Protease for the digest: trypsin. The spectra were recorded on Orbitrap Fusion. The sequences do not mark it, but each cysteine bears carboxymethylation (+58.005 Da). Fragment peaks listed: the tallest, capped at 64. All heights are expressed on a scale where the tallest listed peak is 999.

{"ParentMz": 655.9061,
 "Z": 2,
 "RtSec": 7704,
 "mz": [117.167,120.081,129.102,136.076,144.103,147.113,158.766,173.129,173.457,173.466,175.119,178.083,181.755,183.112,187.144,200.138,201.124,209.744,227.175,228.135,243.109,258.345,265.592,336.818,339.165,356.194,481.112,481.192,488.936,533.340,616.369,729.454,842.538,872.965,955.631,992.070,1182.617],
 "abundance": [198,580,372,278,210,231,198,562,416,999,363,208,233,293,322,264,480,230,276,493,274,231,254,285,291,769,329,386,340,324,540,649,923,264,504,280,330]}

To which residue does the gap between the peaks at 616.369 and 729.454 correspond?
Difference 113.085, in line with leucine or isoleucine (L/I) (residue mass 113.084).

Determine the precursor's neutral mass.
Evaluating 2 × (m/z − 1.00728) gives 1309.798 Da.

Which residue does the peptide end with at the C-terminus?
Lysine, symbol K.

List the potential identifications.
LNQILLNLLEK (0.99)

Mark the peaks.
129.10 -> y1-H2O; 147.11 -> y1; 200.14 -> a2; 228.14 -> b2; 339.17 -> b3-NH3; 356.19 -> b3; 533.34 -> y9-H2O^2; 616.37 -> y5; 729.45 -> y6; 842.54 -> y7; 955.63 -> y8

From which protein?
Histone-lysine N-methyltransferase ASH1L (ASH1L, Q9NR48), residues 2924 to 2934.

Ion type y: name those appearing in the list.
y1, y5, y6, y7 and y8.

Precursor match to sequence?
The m/z calculates to 655.9057, so the error is +0.5 ppm.